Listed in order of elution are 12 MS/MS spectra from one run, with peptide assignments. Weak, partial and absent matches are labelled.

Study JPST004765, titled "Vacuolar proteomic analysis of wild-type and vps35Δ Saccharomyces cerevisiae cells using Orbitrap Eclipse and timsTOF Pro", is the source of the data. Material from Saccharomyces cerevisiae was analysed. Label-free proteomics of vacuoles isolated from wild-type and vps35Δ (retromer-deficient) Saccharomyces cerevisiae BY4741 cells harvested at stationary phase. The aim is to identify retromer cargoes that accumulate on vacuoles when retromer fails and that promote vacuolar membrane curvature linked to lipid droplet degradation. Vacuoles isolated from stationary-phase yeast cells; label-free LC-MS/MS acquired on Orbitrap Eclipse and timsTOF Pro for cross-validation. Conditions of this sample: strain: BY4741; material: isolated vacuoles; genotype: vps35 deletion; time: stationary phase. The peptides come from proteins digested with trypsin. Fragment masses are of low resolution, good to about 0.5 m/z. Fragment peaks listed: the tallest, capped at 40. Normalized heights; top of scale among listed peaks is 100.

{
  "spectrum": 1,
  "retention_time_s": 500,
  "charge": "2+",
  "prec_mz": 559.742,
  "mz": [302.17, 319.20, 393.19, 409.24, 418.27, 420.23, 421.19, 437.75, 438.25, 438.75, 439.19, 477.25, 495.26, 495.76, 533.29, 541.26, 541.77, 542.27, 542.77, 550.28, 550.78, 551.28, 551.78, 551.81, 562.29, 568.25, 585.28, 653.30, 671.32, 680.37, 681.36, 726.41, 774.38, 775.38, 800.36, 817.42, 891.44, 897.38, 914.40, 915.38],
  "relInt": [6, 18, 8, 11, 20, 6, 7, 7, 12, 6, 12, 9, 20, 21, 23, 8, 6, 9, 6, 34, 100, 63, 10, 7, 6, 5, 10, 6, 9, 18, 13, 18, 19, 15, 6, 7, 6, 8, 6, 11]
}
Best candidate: EN(+0.98)GHFDVDGK - very strong, 98%
Mods: deamidation on N2 | Source protein: Protein disulfide-isomerase (PDI1, P17967) | Position in protein: 482-491 | Residues the ladder does not order: G9-K10
Matched peaks: 550.78 = parent-18(2+), 533.29 = y5, 495.26 = y9(2+), 418.27 = y4, 319.20 = y3, 680.37 = y6, 439.19 = b4, 409.24 = y7(2+), 915.38 = b8, 897.38 = b8-18, 437.75 = y8(2+), 817.42 = y7, 421.19 = b4-18, 568.25 = b5-18

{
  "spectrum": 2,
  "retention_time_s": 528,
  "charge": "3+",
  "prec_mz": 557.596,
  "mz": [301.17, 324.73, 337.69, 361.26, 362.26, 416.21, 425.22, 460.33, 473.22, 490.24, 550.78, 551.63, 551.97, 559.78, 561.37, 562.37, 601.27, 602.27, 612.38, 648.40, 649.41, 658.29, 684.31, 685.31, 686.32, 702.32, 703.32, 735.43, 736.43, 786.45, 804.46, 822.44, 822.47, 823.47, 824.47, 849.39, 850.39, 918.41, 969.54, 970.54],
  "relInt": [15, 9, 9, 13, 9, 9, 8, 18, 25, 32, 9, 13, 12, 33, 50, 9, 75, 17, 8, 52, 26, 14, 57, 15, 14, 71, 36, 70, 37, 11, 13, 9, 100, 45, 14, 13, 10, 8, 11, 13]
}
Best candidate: HYGDQTFSSSTVK(+58.01)R - moderate, 75%
Matched peaks: 822.47 = y7, 601.27 = b5, 702.32 = b6, 735.43 = y6, 684.31 = b6-18, 648.40 = y5, 561.37 = y4, 823.47 = y7 13C, 736.43 = y6 13C, 703.32 = b6 13C, 649.41 = y5 13C, 473.22 = b4, 460.33 = y3, 602.27 = b5 13C, 301.17 = b2, 849.39 = b7, 361.26 = y2, 551.63 = parent-18(3+), 804.46 = y7-18, 969.54 = y8, 416.21 = b7-18(2+), 324.73 = y5(2+), 562.37 = y4 13C, 425.22 = b7(2+), 918.41 = b8-18

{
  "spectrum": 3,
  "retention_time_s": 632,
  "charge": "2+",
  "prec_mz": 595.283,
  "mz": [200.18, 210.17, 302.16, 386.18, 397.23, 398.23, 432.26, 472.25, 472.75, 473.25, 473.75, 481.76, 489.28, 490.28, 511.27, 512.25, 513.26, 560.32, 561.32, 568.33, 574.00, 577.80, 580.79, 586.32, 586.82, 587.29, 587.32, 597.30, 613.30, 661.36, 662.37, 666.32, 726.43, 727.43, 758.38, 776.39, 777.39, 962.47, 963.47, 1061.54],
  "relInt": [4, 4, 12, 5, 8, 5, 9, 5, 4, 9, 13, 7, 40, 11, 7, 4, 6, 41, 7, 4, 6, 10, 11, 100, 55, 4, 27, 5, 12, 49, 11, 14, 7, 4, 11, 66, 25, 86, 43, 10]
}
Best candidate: QVWDTAGQER - very strong, 99%
Mods: none | Source protein: Ypt/Rab-type GTPase YPT7 (YPT7, P32939) | Position in protein: 61-70 | Residues the ladder does not order: Q8-R10
Matched peaks: 586.32 = parent-18(2+), 962.47 = y8, 776.39 = y7, 661.36 = y6, 963.47 = y8 13C, 560.32 = y5, 489.28 = y4, 777.39 = y7 13C, 613.30 = b5-17, 758.38 = b7, 662.37 = y6 13C, 490.28 = y4 13C, 1061.54 = y9, 432.26 = y3, 397.23 = b3-17, 561.32 = y5 13C, 481.76 = y8(2+), 511.27 = b4-18, 472.25 = y4-17, 386.18 = a3, 200.18 = a2, 472.75 = y8-18(2+), 210.17 = b2-18

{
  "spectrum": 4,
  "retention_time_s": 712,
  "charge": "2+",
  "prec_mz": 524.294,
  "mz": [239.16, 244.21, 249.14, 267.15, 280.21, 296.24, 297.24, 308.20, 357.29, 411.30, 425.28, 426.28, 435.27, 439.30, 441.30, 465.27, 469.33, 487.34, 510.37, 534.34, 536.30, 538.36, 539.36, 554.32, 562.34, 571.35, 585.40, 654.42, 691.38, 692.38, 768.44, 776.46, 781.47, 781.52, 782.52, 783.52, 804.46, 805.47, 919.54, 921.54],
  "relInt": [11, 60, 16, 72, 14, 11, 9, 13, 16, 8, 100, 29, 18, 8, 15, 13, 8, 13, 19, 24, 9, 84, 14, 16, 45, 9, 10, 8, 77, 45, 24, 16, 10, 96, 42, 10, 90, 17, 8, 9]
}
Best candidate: HEPVVEIPK - very strong, 99%
Mods: none | Residues the ladder does not order: H1-E2, P3-V4, P8-K9
Matched peaks: 781.52 = y7, 804.46 = b7, 691.38 = b6, 267.15 = b2, 244.21 = y2, 562.34 = b5, 692.38 = b6 13C, 782.52 = y7 13C, 534.34 = a5, 435.27 = a4, 805.47 = b7 13C, 357.29 = y3, 776.46 = a7, 249.14 = b2-18, 239.16 = a2, 585.40 = y5, 469.33 = y4-17

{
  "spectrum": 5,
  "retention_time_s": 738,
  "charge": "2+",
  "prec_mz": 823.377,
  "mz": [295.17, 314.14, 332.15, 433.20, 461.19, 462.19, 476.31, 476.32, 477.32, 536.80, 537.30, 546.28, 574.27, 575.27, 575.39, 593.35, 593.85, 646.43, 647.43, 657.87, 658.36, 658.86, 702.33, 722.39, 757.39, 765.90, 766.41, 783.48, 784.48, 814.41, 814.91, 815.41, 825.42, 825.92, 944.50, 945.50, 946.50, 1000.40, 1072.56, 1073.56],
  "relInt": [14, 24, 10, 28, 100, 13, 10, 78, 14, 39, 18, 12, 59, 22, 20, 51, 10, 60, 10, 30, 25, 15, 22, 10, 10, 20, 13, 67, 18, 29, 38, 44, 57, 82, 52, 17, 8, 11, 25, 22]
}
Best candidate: no confident match

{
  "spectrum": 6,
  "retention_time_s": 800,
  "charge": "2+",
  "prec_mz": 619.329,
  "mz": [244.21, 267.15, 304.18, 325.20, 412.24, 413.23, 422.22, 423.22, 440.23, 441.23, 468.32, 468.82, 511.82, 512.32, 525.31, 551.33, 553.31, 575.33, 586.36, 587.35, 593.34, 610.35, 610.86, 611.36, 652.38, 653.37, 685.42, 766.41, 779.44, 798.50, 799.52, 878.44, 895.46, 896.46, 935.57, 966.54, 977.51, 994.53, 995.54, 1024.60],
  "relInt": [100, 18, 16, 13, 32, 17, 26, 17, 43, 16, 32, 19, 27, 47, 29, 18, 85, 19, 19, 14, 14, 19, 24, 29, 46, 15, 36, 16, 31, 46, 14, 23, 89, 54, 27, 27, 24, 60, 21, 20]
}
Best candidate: TNSHLVNEVPK - very strong, 99%
Mods: none | Source protein: Vacuolar transporter chaperone 3 complex subunit 3 (VTC3, Q02725) | Position in protein: 514-524 | Residues the ladder does not order: T1-N2, P10-K11
Matched peaks: 244.21 = y2, 895.46 = b8, 553.31 = b5, 994.53 = b9, 896.46 = b8 13C, 652.38 = b6, 798.50 = y7, 440.23 = b4, 685.42 = y6, 468.32 = y8(2+), 412.24 = a4, 525.31 = a5, 966.54 = a9, 511.82 = y9(2+), 935.57 = y8, 422.22 = b4-18, 977.51 = b9-17, 878.44 = b8-17, 995.54 = b9 13C, 586.36 = y5, 610.35 = parent-18(2+), 441.23 = b4 13C, 766.41 = b7, 653.37 = b6 13C, 799.52 = y7 13C, 325.20 = y3-18

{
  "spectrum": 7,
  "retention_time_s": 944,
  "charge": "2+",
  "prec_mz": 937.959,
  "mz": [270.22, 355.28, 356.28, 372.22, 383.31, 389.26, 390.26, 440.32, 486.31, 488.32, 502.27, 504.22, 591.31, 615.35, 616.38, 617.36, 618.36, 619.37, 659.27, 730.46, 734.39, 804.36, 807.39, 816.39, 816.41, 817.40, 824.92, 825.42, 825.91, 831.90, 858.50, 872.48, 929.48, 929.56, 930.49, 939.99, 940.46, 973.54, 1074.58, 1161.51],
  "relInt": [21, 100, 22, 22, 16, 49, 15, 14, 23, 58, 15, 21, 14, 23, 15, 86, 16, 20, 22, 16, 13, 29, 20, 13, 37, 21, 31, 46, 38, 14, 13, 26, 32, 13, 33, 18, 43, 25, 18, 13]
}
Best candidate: LIQMEDATDQIEVQKN - very strong, 99%
Mods: none | Source protein: V-type proton ATPase subunit a, vacuolar isoform (VPH1, P32563) | Position in protein: 121-136 | Residues the ladder does not order: D6-A7, Q10-I11, Q14-N16
Matched peaks: 355.28 = b3, 617.36 = y5, 488.32 = y4, 389.26 = y3, 824.92 = y14(2+), 973.54 = y8, 615.35 = b5, 486.31 = b4, 356.28 = b3 13C, 372.22 = y3-17, 1074.58 = y9, 618.36 = y5 13C, 730.46 = y6 or b6, 390.26 = y3 13C, 858.50 = y7

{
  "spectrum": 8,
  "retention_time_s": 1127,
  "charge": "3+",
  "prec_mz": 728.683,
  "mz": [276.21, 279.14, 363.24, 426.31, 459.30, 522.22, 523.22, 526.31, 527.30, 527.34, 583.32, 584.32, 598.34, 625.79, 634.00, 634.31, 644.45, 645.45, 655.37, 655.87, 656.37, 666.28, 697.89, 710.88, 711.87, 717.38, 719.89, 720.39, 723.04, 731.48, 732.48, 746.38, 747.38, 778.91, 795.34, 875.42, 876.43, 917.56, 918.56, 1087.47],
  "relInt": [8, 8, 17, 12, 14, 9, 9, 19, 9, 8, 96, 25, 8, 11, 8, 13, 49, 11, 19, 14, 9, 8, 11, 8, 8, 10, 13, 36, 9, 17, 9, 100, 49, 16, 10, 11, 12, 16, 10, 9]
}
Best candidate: FVK(+57.02)LVSWYDNEYGYSTR - moderate, 70%
Matched peaks: 746.38 = y6, 583.32 = y5, 644.45 = b5, 747.38 = y6 13C, 584.32 = y5 13C, 655.37 = b10(2+), 526.31 = y4, 363.24 = y3, 731.48 = b6, 917.56 = b7, 459.30 = b7(2+), 634.31 = y10(2+), 719.89 = b11(2+), 645.45 = b5 13C, 875.42 = y7, 918.56 = b7 13C, 1087.47 = y9-17, 732.48 = b6 13C, 723.04 = parent-18(3+), 710.88 = b11-18(2+), 598.34 = b9(2+), 276.21 = y2

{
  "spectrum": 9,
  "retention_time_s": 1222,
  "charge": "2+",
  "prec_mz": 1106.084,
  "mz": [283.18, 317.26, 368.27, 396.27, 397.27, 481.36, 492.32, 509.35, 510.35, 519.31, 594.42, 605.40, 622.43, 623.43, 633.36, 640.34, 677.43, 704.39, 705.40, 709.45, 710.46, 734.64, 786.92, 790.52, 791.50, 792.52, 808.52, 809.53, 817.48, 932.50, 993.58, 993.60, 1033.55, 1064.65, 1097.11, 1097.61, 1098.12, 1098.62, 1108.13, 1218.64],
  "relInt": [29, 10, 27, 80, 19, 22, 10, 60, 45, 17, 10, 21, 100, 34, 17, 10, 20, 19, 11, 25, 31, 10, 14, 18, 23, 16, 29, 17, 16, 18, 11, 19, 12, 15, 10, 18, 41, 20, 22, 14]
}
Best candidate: PNAIILSVNAANTDLANSDGLK - very strong, 99%
Mods: none | Source protein: Vacuolar protein sorting-associated protein 1 (VPS1, P21576) | Position in protein: 209-230 | Residues the ladder does not order: P1-A3, N9-A10, S18-D19, G20-K22
Matched peaks: 622.43 = b6, 396.27 = b4, 509.35 = b5, 623.43 = b6 13C, 808.52 = b8, 283.18 = b3, 368.27 = a4, 709.45 = b7, 791.50 = b8-17, 481.36 = a5, 605.40 = b6-17, 993.60 = b10, 704.39 = y7, 397.27 = b4 13C, 790.52 = b8-18, 932.50 = y9, 633.36 = y6, 519.31 = y5, 809.53 = b8 13C, 817.48 = y8, 1064.65 = b11, 1218.64 = y12, 1033.55 = y10, 705.40 = y7 13C, 594.42 = a6, 1097.11 = parent-18(2+), 317.26 = y3, 492.32 = b5-17

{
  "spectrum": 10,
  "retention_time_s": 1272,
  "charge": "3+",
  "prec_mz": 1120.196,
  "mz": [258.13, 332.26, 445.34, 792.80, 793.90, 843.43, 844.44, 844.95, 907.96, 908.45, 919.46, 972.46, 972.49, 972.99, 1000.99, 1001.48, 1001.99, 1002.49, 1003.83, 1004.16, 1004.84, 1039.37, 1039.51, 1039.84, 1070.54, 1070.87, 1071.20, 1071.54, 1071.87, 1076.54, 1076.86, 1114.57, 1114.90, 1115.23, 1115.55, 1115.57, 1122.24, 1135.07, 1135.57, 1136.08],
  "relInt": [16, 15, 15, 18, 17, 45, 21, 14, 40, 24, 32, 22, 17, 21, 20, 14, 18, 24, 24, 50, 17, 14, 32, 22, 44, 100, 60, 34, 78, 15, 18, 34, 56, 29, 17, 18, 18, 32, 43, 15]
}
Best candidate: HGDPDNIVALGAHSDSVEEGPGINDDGSGTISLL - strong, 90%
Mods: none | Source protein: Aminopeptidase Y (APE3, P37302) | Position in protein: 302-335 | Residues the ladder does not order: H1-A9, L10-G11, A12-V17, E19-G20, P21-T30, S32-L33
Matched peaks: 843.43 = b17(2+), 1135.57 = y23(2+), 907.96 = b18(2+), 1114.57 = parent-18(3+), 919.46 = b9, 972.46 = b19(2+) or b30(3+), 1000.99 = b20(2+), 1076.86 = b33(3+), 445.34 = y4, 332.26 = y3

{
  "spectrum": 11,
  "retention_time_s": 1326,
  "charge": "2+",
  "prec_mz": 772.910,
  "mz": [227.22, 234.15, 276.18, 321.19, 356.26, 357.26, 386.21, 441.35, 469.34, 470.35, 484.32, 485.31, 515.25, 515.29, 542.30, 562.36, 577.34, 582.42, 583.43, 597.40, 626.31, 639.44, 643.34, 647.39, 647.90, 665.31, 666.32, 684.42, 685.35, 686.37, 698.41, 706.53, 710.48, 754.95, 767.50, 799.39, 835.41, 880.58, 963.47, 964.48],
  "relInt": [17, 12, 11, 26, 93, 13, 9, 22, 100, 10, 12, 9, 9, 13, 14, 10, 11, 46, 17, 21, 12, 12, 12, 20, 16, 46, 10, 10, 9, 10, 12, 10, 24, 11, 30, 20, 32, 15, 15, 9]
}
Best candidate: IIEILQGLNETSTN - very strong, 99%
Mods: none | Source protein: V-type proton ATPase subunit C (VMA5, P31412) | Position in protein: 82-95 | Residues the ladder does not order: N9-T11, T13-N14
Matched peaks: 469.34 = b4, 356.26 = b3, 665.31 = y6, 582.42 = b5, 835.41 = y8, 767.50 = b7, 321.19 = y3, 710.48 = b6, 441.35 = a4, 583.43 = b5 13C, 227.22 = b2, 963.47 = y9, 880.58 = b8, 357.26 = b3 13C, 234.15 = y2, 666.32 = y6 13C, 470.35 = b4 13C, 964.48 = y9 13C

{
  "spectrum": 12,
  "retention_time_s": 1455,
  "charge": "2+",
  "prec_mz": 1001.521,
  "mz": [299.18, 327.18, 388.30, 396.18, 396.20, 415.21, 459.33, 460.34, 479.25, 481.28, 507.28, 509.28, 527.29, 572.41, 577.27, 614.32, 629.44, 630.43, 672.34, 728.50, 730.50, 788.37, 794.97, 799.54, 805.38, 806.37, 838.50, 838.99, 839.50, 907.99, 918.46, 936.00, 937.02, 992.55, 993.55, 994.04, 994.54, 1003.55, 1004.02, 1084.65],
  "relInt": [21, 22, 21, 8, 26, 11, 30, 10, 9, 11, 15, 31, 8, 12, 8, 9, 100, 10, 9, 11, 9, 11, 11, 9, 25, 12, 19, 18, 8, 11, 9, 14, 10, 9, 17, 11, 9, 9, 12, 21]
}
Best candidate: YYSIYDLGNNAVGLAK(+57.02)AI - moderate, 70%
Matched peaks: 629.44 = y6, 509.28 = b4-18, 459.33 = y4, 396.20 = b3-18, 805.38 = b6, 327.18 = b2, 299.18 = a2, 1084.65 = y11, 388.30 = y3, 838.50 = y16(2+), 936.00 = b17(2+), 572.41 = y5, 806.37 = b6 13C, 728.50 = y7, 794.97 = y15(2+), 460.34 = y4 13C, 630.43 = y6 13C, 799.54 = y8, 672.34 = b5-18, 992.55 = parent-18(2+), 918.46 = b7, 527.29 = b4